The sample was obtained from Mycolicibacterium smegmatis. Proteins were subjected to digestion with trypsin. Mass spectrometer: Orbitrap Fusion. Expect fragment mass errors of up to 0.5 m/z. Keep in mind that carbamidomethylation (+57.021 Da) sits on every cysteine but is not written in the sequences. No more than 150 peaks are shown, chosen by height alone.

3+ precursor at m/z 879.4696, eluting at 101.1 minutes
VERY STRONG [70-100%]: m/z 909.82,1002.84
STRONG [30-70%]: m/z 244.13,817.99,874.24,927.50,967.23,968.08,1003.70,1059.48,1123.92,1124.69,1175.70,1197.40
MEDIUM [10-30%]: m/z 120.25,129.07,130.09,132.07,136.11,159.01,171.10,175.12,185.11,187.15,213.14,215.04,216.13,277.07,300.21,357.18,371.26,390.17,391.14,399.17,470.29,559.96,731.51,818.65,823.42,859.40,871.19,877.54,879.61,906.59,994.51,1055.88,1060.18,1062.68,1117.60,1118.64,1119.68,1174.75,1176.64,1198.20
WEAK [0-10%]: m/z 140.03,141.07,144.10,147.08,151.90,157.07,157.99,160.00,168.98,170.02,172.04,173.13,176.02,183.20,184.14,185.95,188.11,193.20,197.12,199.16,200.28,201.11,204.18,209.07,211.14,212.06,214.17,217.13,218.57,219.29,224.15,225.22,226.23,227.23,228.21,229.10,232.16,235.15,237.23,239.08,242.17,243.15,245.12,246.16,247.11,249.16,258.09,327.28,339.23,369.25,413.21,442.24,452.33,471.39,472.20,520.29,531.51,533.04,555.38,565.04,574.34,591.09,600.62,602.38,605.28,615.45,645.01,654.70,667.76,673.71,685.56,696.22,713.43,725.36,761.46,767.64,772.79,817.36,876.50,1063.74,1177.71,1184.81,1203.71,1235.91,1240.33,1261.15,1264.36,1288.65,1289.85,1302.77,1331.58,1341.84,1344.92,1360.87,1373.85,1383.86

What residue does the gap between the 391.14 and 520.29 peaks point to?
The gap equals 129.15 and corresponds to glutamate (E), which has a residue mass of 129.04.

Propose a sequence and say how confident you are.
GWFELADAITAAGRDPQTHVVILR 99%

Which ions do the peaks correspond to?
175.12 is y1, 300.21 is y5^2+, 1062.68 is y9, 1177.71 is y10, 731.51 is y13^2+, 817.36 is y15^2+, 874.24 is y16^2+, 909.82 is y17^2+, 967.23 is y18^2+, 1002.84 is y19^2+, 1059.48 is y20^2+, 1123.92 is y21^2+, 1197.40 is y22^2+, 244.13 is b2, 391.14 is b3, 520.29 is b4, 1118.64 is b21^2+, 1060.18 is b20-H2O^2+, 216.13 is a2, 120.25 is Imm-F, 159.01 is Imm-W, 1063.74 is y9 iso1

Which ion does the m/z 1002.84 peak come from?
The ion at m/z 1002.84 is y19^2+, corresponding to the last 19 residues (ADAITAAGRDPQTHVVILR), charge 2+.